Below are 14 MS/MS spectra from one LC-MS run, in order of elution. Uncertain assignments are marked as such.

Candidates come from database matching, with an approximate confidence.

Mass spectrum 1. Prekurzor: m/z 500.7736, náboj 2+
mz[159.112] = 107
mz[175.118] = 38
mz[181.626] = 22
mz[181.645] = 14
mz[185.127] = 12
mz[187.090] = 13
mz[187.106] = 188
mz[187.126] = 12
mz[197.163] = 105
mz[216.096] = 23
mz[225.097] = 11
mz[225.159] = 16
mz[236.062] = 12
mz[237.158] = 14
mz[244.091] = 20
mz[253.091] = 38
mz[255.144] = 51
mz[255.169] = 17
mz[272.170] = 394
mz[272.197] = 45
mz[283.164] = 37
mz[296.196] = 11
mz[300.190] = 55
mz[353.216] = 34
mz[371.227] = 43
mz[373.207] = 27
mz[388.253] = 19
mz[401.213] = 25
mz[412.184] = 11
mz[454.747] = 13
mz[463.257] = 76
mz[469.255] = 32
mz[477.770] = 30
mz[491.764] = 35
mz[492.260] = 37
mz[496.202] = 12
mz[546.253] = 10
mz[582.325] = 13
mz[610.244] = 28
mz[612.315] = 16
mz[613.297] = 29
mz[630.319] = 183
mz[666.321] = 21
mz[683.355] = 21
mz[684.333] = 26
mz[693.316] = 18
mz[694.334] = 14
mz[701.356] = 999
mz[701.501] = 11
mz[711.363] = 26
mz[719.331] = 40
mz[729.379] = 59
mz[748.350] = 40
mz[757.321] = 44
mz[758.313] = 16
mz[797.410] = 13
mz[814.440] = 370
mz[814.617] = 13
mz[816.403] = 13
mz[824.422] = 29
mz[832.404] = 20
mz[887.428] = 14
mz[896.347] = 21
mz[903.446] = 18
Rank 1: K(cm)LAQTEPR
Chance of being right: 0.75
Alternative assignments: nothing close
Identified fragments:
  159.112 a1
  175.118 y1
  185.127 int LA
  255.144 y2-NH3
  272.170 y2
  272.197 a2
  283.164 b2-NH3
  300.190 b2
  353.216 b3-H2O
  371.227 b3
  401.213 y3
  491.764 prec-H2O^2+
  492.260 prec-NH3^2+
  582.325 b5-H2O
  612.315 y5-H2O
  613.297 y5-NH3
  630.319 y5
  684.333 y6-NH3
  701.356 y6
  711.363 b6-H2O
  729.379 b6
  797.410 y7-NH3
  814.440 y7

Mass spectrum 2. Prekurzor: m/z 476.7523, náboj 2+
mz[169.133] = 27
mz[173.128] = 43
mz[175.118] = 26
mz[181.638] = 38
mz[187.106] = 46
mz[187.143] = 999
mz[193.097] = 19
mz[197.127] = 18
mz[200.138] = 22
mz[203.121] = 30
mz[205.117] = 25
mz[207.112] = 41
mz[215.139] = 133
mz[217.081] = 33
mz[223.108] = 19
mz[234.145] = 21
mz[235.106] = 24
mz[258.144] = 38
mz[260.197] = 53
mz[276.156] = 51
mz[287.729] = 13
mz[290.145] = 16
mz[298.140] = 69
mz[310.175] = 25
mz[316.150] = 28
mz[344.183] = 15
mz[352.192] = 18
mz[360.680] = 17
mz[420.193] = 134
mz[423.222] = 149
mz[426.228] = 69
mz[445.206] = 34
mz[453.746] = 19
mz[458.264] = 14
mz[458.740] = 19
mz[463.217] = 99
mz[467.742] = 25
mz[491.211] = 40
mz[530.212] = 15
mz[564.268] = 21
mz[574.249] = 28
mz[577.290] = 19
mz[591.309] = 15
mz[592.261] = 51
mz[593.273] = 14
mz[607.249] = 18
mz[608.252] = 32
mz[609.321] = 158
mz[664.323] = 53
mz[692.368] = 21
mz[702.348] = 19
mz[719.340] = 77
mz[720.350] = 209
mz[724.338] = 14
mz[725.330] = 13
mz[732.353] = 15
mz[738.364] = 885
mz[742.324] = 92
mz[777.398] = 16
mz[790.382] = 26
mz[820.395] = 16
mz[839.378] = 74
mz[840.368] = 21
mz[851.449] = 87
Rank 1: TIEK(cm)FEK
Chance of being right: 0.75
Alternative assignments: nothing close
Identified fragments:
  187.143 a2
  197.127 b2-H2O
  215.139 b2
  258.144 y2-H2O
  276.156 y2
  298.140 int EK(cm)-H2O
  316.150 int EK(cm)
  344.183 b3
  360.680 y5-H2O^2+
  423.222 y3
  426.228 y6^2+
  445.206 int EK(cm)F-H2O
  463.217 int EK(cm)F
  467.742 prec-H2O^2+
  591.309 y4-H2O
  592.261 int EK(cm)FE
  609.321 y4
  720.350 y5-H2O
  738.364 y5
  851.449 y6

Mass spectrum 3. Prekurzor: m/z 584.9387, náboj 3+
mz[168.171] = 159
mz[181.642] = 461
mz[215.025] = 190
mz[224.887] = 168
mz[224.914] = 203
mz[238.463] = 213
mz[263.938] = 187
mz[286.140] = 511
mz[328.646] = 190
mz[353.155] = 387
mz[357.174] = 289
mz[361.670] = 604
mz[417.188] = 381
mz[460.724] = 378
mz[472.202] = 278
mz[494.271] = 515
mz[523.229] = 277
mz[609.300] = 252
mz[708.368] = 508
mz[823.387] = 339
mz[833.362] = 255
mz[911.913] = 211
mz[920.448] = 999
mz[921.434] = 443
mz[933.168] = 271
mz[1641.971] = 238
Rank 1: HNTHTNQPDVDVGRY
Chance of being right: 0.90
Alternative assignments: nothing close
Modifications: none
Monoisotopic mass: 1751.7976 Da
Backbone bonds with an ion: 6 of 14
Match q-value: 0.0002
Identified fragments:
  353.155 b3
  417.188 b7^2+
  460.724 y8^2+
  472.202 b4-H2O
  494.271 y4
  523.229 b9^2+
  609.300 y5
  708.368 y6
  823.387 y7
  833.362 b7
  920.448 y8

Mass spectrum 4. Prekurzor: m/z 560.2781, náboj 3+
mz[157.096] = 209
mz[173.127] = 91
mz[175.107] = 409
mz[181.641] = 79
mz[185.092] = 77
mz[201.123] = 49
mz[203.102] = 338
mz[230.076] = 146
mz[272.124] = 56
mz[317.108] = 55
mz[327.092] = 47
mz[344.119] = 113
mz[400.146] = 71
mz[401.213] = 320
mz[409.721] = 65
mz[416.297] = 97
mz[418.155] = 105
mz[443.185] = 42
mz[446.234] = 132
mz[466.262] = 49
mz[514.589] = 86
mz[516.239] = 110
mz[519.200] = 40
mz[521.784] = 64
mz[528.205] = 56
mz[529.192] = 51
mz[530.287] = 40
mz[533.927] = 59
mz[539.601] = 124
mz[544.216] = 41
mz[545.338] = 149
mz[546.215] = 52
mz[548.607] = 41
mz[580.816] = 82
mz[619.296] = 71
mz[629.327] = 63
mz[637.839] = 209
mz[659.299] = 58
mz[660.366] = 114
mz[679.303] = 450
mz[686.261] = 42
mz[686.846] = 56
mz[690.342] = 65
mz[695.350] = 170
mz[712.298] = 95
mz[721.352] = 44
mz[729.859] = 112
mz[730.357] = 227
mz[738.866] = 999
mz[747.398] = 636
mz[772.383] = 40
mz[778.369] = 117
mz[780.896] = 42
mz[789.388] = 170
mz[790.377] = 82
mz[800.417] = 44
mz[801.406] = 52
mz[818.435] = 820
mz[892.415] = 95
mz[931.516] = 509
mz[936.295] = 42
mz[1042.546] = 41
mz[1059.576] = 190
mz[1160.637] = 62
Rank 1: TTSDNTQLASDELRK
Chance of being right: 0.99
Alternative assignments: nothing close
Modifications: none
Monoisotopic mass: 1677.8170 Da
Backbone bonds with an ion: 12 of 14
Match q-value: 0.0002
Identified fragments:
  175.107 a2
  185.092 b2-H2O
  203.102 b2
  230.076 int DN
  272.124 b3-H2O
  317.108 int SDN
  409.721 y7^2+
  416.297 y3
  418.155 int TSDN
  466.262 y8^2+
  519.200 b5
  521.784 y9-NH3^2+
  530.287 y9^2+
  545.338 y4
  580.816 y10^2+
  629.327 y11-NH3^2+
  637.839 y11^2+
  660.366 y5
  695.350 y12^2+
  729.859 y13-H2O^2+
  730.357 y13-NH3^2+
  738.866 y13^2+
  747.398 y6
  789.388 y14^2+
  800.417 y7-H2O
  801.406 y7-NH3
  818.435 y7
  931.516 y8
  1042.546 y9-NH3
  1059.576 y9

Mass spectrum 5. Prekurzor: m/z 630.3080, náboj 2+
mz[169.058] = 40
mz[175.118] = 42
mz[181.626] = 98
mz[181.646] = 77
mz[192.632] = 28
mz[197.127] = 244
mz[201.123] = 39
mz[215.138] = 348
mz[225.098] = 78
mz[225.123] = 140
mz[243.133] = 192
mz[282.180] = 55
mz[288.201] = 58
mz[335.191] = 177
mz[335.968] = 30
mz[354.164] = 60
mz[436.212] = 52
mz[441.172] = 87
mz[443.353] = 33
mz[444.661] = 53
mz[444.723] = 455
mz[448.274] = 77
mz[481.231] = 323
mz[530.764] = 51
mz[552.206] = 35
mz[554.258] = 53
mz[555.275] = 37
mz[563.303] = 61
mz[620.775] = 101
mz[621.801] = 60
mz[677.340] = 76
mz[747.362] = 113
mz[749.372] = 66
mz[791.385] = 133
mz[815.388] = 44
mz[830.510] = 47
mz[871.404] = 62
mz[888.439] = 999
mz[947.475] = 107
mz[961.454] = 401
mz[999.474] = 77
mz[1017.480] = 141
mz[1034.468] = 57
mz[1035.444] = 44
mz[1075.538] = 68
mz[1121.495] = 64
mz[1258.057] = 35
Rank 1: ELEPNNDISTK
Chance of being right: 0.99
Alternative assignments: nothing close
Modifications: none
Monoisotopic mass: 1258.6041 Da
Backbone bonds with an ion: 7 of 10
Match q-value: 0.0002
Identified fragments:
  201.123 int IS
  215.138 a2
  225.123 b2-H2O
  243.133 b2
  335.191 y3
  354.164 b3-H2O
  436.212 y8-NH3^2+
  441.172 int PNND
  444.723 y8^2+
  448.274 y4
  554.258 int PNNDI
  563.303 y5
  677.340 y6
  791.385 y7
  871.404 y8-NH3
  888.439 y8
  999.474 y9-H2O
  1017.480 y9

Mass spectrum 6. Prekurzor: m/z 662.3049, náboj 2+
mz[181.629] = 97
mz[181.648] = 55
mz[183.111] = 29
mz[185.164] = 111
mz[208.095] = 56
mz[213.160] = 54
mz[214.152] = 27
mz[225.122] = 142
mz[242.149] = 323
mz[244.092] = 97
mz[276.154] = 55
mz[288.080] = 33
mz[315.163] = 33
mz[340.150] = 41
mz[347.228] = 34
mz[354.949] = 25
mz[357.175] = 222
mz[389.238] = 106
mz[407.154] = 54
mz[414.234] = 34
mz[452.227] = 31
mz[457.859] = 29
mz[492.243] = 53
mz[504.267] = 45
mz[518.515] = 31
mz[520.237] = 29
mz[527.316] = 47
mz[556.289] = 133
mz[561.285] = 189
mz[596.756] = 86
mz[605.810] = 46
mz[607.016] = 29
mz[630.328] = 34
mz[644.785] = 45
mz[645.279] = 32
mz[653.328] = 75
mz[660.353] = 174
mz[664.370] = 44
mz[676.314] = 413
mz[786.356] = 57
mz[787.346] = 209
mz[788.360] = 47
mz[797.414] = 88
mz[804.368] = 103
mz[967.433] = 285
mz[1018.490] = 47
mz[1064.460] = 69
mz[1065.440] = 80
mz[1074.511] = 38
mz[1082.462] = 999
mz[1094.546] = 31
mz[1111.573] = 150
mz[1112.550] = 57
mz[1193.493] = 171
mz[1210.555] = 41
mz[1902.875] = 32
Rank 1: LQDYQN(deam)GDLEK
Chance of being right: 0.99
Alternative assignments: nothing close
Modifications: deamidation on N6
Monoisotopic mass: 1322.5990 Da
Backbone bonds with an ion: 8 of 10
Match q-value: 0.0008
Identified fragments:
  214.152 a2
  225.122 b2-NH3
  242.149 b2
  244.092 int QD
  276.154 y2
  288.080 int N(deam)GD
  340.150 b3-NH3
  357.175 b3
  389.238 y3
  407.154 int QDY
  492.243 a4
  504.267 y4
  520.237 b4
  561.285 y5
  596.756 y10-H2O^2+
  676.314 y6
  786.356 y7-H2O
  787.346 y7-NH3
  804.368 y7
  967.433 y8
  1065.440 y9-NH3
  1082.462 y9
  1193.493 y10-NH3

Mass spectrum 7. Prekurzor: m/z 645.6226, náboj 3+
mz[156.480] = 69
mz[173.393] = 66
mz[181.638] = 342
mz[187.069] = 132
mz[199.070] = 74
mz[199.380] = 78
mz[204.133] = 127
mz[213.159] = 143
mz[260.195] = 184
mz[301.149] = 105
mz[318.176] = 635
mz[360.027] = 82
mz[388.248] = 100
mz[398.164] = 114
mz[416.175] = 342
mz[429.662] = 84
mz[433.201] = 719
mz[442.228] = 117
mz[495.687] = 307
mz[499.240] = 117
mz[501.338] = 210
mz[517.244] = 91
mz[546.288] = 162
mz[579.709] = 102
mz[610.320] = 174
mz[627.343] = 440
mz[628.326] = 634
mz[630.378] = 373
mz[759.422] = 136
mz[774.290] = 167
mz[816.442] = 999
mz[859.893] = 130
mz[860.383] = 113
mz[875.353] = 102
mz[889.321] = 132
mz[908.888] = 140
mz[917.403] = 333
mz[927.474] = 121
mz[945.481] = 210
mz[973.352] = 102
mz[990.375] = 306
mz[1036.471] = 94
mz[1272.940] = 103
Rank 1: TN(deam)GTRDDNDEGEELQLK
Chance of being right: 0.90
Alternative assignments: TNGTRDDN(deam)DEGEELQLK (0.05)
The fragments leave the site open.
Modifications: deamidation on N2
Monoisotopic mass: 1933.8501 Da
Backbone bonds with an ion: 10 of 16
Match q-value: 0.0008
Identified fragments for the leading candidate:
  187.069 int EG
  199.070 b2-H2O
  260.195 y2
  388.248 y3
  429.662 b8-NH3^2+
  495.687 b9^2+
  501.338 y4
  579.709 b11-H2O^2+
  630.378 y5
  759.422 y6
  774.290 b14^2+
  816.442 y7
  859.893 y15^2+
  875.353 b8
  908.888 y16-NH3^2+
  917.403 y16^2+
  927.474 y8-H2O
  945.481 y8
  973.352 b9-NH3
  990.375 b9

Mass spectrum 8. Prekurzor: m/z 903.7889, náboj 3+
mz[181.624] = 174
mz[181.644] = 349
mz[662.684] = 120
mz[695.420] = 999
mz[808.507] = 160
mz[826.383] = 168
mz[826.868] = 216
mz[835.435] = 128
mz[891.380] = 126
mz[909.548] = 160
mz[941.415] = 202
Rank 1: LRLEGHENTGEGNEDFTLPAIAPAR at M+2
Chance of being right: 0.60
Alternative assignments: nothing close
Identified fragments:
  695.420 y7
  808.507 y8
  826.383 b15^2+
  835.435 b7
  891.380 b16-NH3^2+
  909.548 y9
  941.415 b17-H2O^2+

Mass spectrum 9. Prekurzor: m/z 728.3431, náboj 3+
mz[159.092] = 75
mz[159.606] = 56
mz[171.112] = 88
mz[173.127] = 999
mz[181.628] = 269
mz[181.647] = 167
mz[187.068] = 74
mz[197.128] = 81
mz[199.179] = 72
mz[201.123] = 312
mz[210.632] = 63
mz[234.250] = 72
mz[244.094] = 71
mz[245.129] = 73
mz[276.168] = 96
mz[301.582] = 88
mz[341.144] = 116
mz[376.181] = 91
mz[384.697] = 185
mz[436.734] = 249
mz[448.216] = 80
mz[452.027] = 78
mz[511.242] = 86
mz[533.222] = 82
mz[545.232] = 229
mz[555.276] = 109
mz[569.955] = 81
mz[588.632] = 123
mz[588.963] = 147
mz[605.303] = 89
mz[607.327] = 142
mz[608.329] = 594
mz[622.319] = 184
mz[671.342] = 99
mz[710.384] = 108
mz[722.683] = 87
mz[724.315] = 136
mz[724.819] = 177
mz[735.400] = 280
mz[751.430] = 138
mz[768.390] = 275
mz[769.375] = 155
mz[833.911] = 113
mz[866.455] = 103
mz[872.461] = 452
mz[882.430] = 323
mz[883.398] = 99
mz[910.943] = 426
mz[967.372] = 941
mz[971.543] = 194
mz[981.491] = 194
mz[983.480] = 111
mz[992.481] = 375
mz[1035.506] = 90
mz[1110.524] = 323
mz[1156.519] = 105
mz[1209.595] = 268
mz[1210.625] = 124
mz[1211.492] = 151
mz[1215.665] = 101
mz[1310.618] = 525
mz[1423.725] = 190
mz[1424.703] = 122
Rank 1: SADRN(deam)GYSDPFVHIFVNDK at M+1
Chance of being right: 0.85
Alternative assignments: nothing close
Modifications: deamidation on N5
Monoisotopic mass: 2181.0127 Da
Backbone bonds with an ion: 7 of 18
Identified fragments:
  376.181 y3
  436.734 y7^2+
  545.232 b5
  608.329 y10^2+
  622.319 y5
  724.315 b13^2+
  724.819 b13^2+ isotope
  735.400 y6
  872.461 y7
  967.372 b9
  1211.492 b11

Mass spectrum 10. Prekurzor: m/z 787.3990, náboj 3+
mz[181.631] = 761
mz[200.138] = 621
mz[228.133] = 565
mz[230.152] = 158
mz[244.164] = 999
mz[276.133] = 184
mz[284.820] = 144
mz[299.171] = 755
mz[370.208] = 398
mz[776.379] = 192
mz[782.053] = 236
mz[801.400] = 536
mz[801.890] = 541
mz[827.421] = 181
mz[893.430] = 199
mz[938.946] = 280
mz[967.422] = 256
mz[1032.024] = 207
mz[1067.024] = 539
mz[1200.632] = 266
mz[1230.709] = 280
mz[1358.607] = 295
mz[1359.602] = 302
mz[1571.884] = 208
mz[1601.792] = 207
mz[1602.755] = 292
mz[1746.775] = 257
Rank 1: NLAAIFQPSILSHPQHDMDPK at M+1
Chance of being right: 0.90
Alternative assignments: nothing close
Modifications: none
Monoisotopic mass: 2358.1791 Da
Backbone bonds with an ion: 7 of 20
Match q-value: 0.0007
Identified fragments:
  200.138 a2
  228.133 b2
  244.164 y2
  276.133 int FQ
  299.171 b3
  370.208 b4
  801.400 y14^2+
  938.946 y16^2+
  967.422 y8
  1601.792 y14

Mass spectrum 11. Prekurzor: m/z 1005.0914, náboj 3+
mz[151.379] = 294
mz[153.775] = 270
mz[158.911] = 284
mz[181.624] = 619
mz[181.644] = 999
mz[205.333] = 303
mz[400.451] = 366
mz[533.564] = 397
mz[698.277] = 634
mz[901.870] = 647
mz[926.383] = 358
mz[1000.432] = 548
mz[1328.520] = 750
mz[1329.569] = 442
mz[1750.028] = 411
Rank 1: QQDGSQAGEVPNPFNDPSMSNAM(ox)MNMAK at M+1
Chance of being right: 0.25
Alternative assignments: QQDGSQAGEVPNPFNDPSMSNAMM(ox)NMAK at M+1 (0.20); QQDGSQAGEVPNPFNDPSMSNAMMNM(ox)AK at M+1 (0.10)
The fragments leave the site open.
Identified fragments for the leading candidate:
  698.277 b7-NH3
  926.383 y8
  1000.432 b10
  1328.520 y12

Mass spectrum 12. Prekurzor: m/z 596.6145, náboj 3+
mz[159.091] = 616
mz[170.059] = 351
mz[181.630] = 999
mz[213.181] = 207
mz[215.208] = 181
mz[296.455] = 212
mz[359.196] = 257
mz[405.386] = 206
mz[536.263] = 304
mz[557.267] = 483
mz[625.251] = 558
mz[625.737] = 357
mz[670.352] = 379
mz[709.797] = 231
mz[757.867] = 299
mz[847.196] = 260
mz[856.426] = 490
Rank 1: WSSDQLTNWLESHK(cam)
Chance of being right: 0.20
Alternative assignments: WSSDQLTNWLE(cam)SHK (0.10); WSSDQLTNWLESH(cam)K (0.10)
The fragments leave the site open.
Identified fragments for the leading candidate:
  159.091 imm W
  536.263 y8^2+
  557.267 y4
  670.352 y5
  757.867 y12^2+
  856.426 y6

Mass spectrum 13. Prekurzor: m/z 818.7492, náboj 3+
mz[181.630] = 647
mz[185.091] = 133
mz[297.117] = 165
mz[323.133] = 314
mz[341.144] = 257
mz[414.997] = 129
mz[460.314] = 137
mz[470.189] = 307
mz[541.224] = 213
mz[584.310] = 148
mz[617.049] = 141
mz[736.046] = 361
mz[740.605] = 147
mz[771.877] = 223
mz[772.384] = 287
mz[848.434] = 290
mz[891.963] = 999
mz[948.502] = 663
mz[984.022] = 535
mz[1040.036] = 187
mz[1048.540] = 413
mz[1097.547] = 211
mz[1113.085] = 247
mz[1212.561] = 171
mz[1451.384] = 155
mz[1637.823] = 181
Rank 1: ETQEALSTLLRN(deam)SNAYSDSLLK
Chance of being right: 0.60
Alternative assignments: ETQEALSTLLRNSN(deam)AYSDSLLK (0.25)
The fragments leave the site open.
Identified fragments for the leading candidate:
  341.144 b3-H2O
  460.314 y4
  470.189 b4-H2O
  541.224 b5-H2O
  848.434 y15^2+
  891.963 y16^2+
  948.502 y17^2+
  984.022 y18^2+
  1040.036 y19-NH3^2+
  1048.540 y19^2+
  1097.547 y10
  1212.561 y11

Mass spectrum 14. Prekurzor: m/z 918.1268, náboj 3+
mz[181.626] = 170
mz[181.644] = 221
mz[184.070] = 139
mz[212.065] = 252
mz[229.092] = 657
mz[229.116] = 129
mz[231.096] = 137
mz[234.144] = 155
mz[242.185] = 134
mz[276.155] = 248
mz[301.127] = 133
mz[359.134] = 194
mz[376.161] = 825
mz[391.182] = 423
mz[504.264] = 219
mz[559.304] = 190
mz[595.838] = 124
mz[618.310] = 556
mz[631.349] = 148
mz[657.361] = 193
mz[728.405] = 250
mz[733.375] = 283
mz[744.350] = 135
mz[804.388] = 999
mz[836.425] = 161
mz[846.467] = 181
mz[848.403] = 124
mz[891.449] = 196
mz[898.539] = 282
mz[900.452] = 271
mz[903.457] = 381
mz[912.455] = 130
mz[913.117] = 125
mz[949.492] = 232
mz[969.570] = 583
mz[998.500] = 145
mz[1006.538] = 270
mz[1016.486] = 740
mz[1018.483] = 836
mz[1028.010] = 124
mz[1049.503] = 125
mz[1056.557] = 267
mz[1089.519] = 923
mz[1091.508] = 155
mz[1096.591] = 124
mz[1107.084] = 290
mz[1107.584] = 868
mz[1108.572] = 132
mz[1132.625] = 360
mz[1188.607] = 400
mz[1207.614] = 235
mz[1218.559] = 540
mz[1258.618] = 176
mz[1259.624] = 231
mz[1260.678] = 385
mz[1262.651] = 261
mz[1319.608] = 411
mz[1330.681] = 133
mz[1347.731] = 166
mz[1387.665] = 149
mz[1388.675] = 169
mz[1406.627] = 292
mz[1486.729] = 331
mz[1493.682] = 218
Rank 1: NNFYTTLVQ(deam)AIVENKPADSSPDLSK
Chance of being right: 0.25
Alternative assignments: NNFYTTLVQAIVENKPADSSPDLSK at M+1 (0.25); NNFYTTLVQAIVEN(deam)KPADSSPDLSK (0.15)
Identified fragments for the leading candidate:
  212.065 b2-NH3
  229.092 b2
  234.144 y2
  359.134 b3-NH3
  376.161 b3
  559.304 y5
  733.375 y7
  848.403 y8
  891.449 y17-H2O^2+
  900.452 y17^2+
  912.455 prec-NH3^3+
  1006.538 y19^2+
  1016.486 y10
  1107.584 y21^2+
  1258.618 y12
  1259.624 y12 isotope
  1262.651 y23^2+
  1387.665 y13
  1388.675 y13 isotope
  1486.729 y14

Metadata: Taxonomy: Saccharomyces cerevisiae. Sample conditions: strain: BY4741; material: isolated vacuoles; genotype: vps35 deletion; time: stationary phase. Proteolysis: trypsin. MS/MS on Orbitrap Eclipse, fragmentation by HCD.